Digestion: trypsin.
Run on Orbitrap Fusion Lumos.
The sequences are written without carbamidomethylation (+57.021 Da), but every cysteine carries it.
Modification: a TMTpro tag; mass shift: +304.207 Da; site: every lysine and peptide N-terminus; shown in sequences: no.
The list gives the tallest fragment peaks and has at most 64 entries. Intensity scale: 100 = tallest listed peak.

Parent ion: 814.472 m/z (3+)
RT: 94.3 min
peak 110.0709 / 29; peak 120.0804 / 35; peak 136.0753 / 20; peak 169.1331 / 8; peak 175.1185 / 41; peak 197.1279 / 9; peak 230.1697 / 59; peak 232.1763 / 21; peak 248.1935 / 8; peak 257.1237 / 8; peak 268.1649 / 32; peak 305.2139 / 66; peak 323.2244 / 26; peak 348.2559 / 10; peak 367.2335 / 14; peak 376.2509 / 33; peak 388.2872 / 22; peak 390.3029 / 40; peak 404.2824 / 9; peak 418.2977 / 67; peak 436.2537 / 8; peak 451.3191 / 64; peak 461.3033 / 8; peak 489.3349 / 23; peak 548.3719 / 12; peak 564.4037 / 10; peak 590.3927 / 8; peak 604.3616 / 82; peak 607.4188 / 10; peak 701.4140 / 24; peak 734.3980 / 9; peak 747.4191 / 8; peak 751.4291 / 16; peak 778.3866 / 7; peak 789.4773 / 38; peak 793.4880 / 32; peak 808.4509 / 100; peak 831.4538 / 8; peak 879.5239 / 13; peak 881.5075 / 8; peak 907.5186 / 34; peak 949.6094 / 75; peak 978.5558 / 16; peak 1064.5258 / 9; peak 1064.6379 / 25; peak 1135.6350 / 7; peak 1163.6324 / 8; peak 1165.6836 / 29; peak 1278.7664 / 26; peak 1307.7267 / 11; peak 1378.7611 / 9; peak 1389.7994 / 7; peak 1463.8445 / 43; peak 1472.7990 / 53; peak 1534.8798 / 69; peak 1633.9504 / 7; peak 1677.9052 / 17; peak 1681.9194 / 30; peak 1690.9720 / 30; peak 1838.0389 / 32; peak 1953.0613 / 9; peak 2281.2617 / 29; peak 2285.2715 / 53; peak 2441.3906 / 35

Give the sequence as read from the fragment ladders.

Precursor m/z 814.472 at 3+ works out to 2440.394 Da neutral mass.

y ladder from the C-terminus, baseline water + proton = 19.018:
y1 175.1185: +156.1007 = R
y2 607.4188: +432.3003 = K(+304.21)
y ion 949.6094: +342.1906 = a gap that may be R + W (this step gives no order)
y ion 1064.6379: +115.0285 = D
y ion 1165.6836: +101.0457 = T
y ion 1278.7664: +113.0828 = L/I
y ion 1463.8445: +185.0781 = a gap that may be A + N, or G + Q (this step gives no order)
y ion 1534.8798: +71.0353 = A
y ion 1633.9504: +99.0706 = V
y ion 1690.9720: +57.0216 = G
y ion 1838.0389: +147.0669 = F
y ion 1953.0613: +115.0224 = D
Difference between MH+ and the last y ion: 488.34 = a gap that may be A + L/I, after taking off the terminal +304.21 (this step gives no order)

b-ion ladder, read starting at the N-terminus, from a single proton (1.007):
b1 418.2977: +417.2904 = L/I with the terminal +304.21
b2 489.3349: +71.0372 = A
b3 604.3616: +115.0267 = D
b4 751.4291: +147.0675 = F
b5 808.4509: +57.0218 = G
b6 907.5186: +99.0677 = V
b7 978.5558: +71.0372 = A
b9 1163.6324: +185.0766 = a gap that may be A + N, or G + Q (this step gives no order)

These singly charged ions give only part of the sequence: LADFGVA[185.0766]LTD[342.1906]KR. L stands for leucine or isoleucine, which have the same mass.

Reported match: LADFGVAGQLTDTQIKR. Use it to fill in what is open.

The gap of 185.0766 is GQ, calculated 185.080.
The gap of 342.1906 is TQI, calculated 342.190.
Peptide mass: 2440.394 Da (calculated).

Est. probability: 99%
What each peak is: 175.1185 y1, 607.4188 y2, 949.6094 y5, 1064.6379 y6, 1165.6836 y7, 1278.7664 y8, 1463.8445 y10, 1534.8798 y11, 1633.9504 y12, 1690.9720 y13, 1838.0389 y14, 1953.0613 y15, 418.2977 b1, 489.3349 b2, 604.3616 b3, 751.4291 b4, 808.4509 b5, 907.5186 b6, 978.5558 b7, 1163.6324 b9, 590.3927 y2-NH3, 1389.7994 y9-NH3, 390.3029 a1, 879.5239 a6, 1135.6350 a9, 2441.3906 prec, 257.1237 AGQ internal, 120.0804 F immonium, 305.2139 tag ion